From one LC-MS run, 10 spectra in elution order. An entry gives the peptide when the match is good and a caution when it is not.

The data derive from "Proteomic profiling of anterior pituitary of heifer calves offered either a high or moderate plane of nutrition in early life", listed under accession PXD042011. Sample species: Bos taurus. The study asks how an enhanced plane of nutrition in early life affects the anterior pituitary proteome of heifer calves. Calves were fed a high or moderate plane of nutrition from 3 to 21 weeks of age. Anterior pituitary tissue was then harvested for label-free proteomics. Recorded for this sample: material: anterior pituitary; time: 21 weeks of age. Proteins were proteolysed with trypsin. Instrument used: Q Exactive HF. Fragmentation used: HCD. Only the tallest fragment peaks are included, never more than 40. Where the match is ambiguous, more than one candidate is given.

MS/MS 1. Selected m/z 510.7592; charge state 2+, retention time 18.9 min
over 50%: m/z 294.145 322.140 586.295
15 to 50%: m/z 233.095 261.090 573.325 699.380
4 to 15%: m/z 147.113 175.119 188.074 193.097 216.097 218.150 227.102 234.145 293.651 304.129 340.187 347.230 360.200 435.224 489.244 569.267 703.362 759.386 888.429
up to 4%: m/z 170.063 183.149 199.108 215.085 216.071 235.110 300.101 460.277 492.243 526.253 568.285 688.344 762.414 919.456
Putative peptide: [Carbamidomethyl]-TYIPEGQR
Chance of being right: 60%
Observed mass: 1019.504 Da
Matched peaks: 175.119 is y_1, 360.200 is y_3, 489.244 is y_4, 586.295 is y_5, 293.651 is y_5^2, 699.380 is y_6, 322.140 is b_2, 435.224 is b_3, 568.285 is y_5-H2O, 569.267 is y_5-NH3, 304.129 is b_2-H2O, 294.145 is a_2, 199.108 is internal-PE-CO, 227.102 is internal-PE, 340.187 is internal-IPE

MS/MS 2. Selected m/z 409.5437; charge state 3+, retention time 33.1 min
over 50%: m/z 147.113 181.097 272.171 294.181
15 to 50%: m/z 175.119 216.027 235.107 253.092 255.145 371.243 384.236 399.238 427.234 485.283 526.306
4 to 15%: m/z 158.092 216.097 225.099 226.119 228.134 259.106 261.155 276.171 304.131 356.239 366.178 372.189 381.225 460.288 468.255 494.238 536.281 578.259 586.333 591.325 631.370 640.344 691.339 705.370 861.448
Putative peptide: LDHPDLFQNK
Chance of being right: 99%
Theoretical neutral mass: 1225.6091 Da; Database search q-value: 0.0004; Observed mass: 1225.609 Da
Matched peaks: 147.113 is y_1, 261.155 is y_2, 536.281 is y_4, 861.448 is y_7, 366.178 is b_3, 578.259 is b_5, 691.339 is b_6, 372.189 is y_3-NH3

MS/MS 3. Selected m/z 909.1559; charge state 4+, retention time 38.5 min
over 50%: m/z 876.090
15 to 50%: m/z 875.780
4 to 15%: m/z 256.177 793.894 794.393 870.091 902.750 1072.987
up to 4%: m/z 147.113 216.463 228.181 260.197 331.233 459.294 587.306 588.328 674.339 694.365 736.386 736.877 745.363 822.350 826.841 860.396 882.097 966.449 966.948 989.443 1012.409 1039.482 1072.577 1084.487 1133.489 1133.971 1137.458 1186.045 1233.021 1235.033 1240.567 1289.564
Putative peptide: SQENWPQELQRHPEGQEAPGESEEDASPEVDK with an M+1 precursor
Chance of being right: 90%
Theoretical neutral mass: 3631.5935 Da; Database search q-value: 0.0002; Observed mass: 3632.594 Da (M+1 peak)
Matched peaks: 147.113 is y_1, 587.306 is y_5, 674.339 is y_6, 745.363 is y_7, 860.396 is y_8, 989.443 is y_9, 1240.567 is b_10, 1072.987 is b_18^2

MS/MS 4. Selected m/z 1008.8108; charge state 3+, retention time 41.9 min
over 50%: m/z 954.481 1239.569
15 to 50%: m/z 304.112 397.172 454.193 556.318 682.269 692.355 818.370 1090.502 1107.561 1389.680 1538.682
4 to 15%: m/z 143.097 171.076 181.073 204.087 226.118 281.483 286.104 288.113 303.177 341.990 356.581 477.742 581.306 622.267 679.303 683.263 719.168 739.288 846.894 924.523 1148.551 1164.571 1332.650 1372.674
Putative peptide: GPQGLQGQQGGVGPAGPP[Oxidation]GEP[Oxidation]GDP[Oxidation]GPMGPVGAR
Chance of being right: 35%
Observed mass: 3023.411 Da
Matched peaks: 303.177 is y_3, 556.318 is y_6, 954.481 is y_10, 477.742 is y_10^2, 1239.569 is y_13, 1538.682 is y_16, 818.370 is y_17^2, 581.306 is b_6, 1164.571 is b_13, 1332.650 is b_15, 1389.680 is b_16, 171.076 is internal-P[Oxidation]G, 226.118 is internal-PQ, 286.104 is internal-P[Oxidation]GD, 397.172 is internal-PP[Oxidation]GE

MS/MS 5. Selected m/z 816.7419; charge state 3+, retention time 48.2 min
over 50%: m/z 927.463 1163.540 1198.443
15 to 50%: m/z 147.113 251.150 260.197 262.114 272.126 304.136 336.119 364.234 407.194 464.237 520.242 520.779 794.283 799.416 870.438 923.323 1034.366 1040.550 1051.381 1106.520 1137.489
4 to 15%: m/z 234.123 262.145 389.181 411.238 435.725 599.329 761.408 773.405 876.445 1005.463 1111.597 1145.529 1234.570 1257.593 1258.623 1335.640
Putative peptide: RAAAASAAEAGIATAGTEDSDDALLK with an M+2 precursor
Chance of being right: 99%
Theoretical neutral mass: 2445.1983 Da; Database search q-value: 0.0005; Observed mass: 2447.204 Da (M+2 peak)
Matched peaks: 147.113 is y_1, 260.197 is y_2, 761.408 is y_7, 876.445 is y_8, 1005.463 is y_9, 1106.520 is y_10, 1163.540 is y_11, 1234.570 is y_12, 1335.640 is y_13, 599.329 is b_7, 799.416 is b_9, 870.438 is b_10, 435.725 is b_10^2, 927.463 is b_11, 464.237 is b_11^2, 1040.550 is b_12, 520.779 is b_12^2, 1111.597 is b_13, 1145.529 is y_11-H2O, 272.126 is internal-AAE

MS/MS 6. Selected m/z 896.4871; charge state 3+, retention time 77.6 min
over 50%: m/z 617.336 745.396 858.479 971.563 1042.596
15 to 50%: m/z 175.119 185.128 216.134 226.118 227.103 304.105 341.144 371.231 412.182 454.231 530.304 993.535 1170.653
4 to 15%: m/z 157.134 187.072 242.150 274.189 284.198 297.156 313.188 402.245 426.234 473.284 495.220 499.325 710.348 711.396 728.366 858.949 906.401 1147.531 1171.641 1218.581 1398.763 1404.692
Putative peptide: IAVSKPN[Deamidated]GPQPQADLQALLQSGAQVR
Chance of being right: 98%
Theoretical neutral mass: 2686.4402 Da; Observed mass: 2686.439 Da
Matched peaks: 175.119 is y_1, 274.189 is y_2, 402.245 is y_3, 473.284 is y_4, 530.304 is y_5, 617.336 is y_6, 745.396 is y_7, 858.479 is y_8, 971.563 is y_9, 1042.596 is y_10, 1170.653 is y_11, 1398.763 is y_13, 185.128 is b_2, 284.198 is b_3, 371.231 is b_4, 499.325 is b_5, 711.396 is b_7, 993.535 is b_10, 1404.692 is b_14, 858.949 is b_17^2, 728.366 is y_7-NH3, 157.134 is a_2, 187.072 is internal-AD, 216.134 is internal-SK, 226.118 is internal-PQ, 242.150 is internal-LQ, 297.156 is internal-PQA, 313.188 is internal-SKP, 412.182 is internal-PQAD, 495.220 is internal-PN[Deamidated]GPQ

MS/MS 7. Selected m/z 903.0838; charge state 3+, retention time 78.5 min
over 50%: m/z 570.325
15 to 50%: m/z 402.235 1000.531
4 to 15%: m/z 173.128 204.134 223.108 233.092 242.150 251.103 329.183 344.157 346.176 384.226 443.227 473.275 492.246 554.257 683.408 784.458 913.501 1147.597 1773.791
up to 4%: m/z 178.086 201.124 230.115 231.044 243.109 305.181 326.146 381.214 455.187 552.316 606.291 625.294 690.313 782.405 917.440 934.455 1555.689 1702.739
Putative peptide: YSIQNTQVAFC[Glutathione]FSETIPAPTGK
Chance of being right: 90%
Theoretical neutral mass: 2706.2306 Da; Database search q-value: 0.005; Observed mass: 2706.230 Da
Matched peaks: 204.134 is y_2, 305.181 is y_3, 402.235 is y_4, 473.275 is y_5, 570.325 is y_6, 683.408 is y_7, 784.458 is y_8, 913.501 is y_9, 1000.531 is y_10, 1147.597 is y_11, 1555.689 is y_12, 1702.739 is y_13, 1773.791 is y_14, 251.103 is b_2, 492.246 is b_4, 606.291 is b_5, 934.455 is b_8, 384.226 is y_4-H2O, 552.316 is y_6-H2O, 233.092 is b_2-H2O, 346.176 is b_3-H2O, 690.313 is b_6-NH3, 917.440 is b_8-NH3, 223.108 is a_2, 173.128 is internal-SI-CO, 201.124 is internal-SI, 230.115 is internal-TQ, 242.150 is internal-IQ, 243.109 is internal-QN, 326.146 is internal-QNT-H2O, 329.183 is internal-SIQ, 344.157 is internal-QNT, 443.227 is internal-SIQN

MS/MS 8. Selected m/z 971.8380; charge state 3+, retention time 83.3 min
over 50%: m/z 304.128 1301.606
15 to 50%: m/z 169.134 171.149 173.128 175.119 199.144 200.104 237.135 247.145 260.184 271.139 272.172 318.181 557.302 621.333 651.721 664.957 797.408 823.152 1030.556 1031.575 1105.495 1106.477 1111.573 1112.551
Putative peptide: FVAIGPTTAQALAAQGLPVSC[Carbamidomethyl]TAESPTPR with an M+2 precursor
Chance of being right: 90%
Theoretical neutral mass: 2910.4909 Da; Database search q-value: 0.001; Observed mass: 2912.492 Da (M+2 peak)
Matched peaks: 175.119 is y_1, 272.172 is y_2, 557.302 is y_5, 1105.495 is y_10, 1301.606 is y_12, 247.145 is b_2, 318.181 is b_3, 271.139 is internal-AQA

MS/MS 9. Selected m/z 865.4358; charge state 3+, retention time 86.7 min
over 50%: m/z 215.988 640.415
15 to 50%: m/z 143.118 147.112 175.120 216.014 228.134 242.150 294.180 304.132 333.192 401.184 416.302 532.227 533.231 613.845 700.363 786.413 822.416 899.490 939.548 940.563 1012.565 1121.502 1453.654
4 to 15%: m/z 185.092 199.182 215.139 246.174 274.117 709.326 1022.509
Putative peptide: TRQGTELLIQSDNDTVINDWFK with an M+1 precursor
Chance of being right: 90%
Theoretical neutral mass: 2592.2820 Da; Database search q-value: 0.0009; Observed mass: 2593.286 Da (M+1 peak)
Matched peaks: 147.112 is y_1, 294.180 is y_2, 709.326 is y_5, 822.416 is y_6, 1453.654 is y_12, 786.413 is b_7, 899.490 is b_8, 1012.565 is b_9

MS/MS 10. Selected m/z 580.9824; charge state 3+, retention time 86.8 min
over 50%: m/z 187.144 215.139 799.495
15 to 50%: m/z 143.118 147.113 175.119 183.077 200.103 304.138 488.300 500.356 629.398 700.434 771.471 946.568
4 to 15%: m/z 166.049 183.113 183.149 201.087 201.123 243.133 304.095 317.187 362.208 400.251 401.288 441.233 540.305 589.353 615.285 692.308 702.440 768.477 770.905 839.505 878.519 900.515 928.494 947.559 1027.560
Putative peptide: AQIEASIVSLLEHSSR with an M+1 precursor
Chance of being right: 85%
Theoretical neutral mass: 1738.9214 Da; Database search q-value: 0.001; Observed mass: 1739.925 Da (M+1 peak)
Matched peaks: 175.119 is y_1, 615.285 is y_5, 928.494 is y_8, 1027.560 is y_9, 200.103 is b_2, 183.077 is b_2-NH3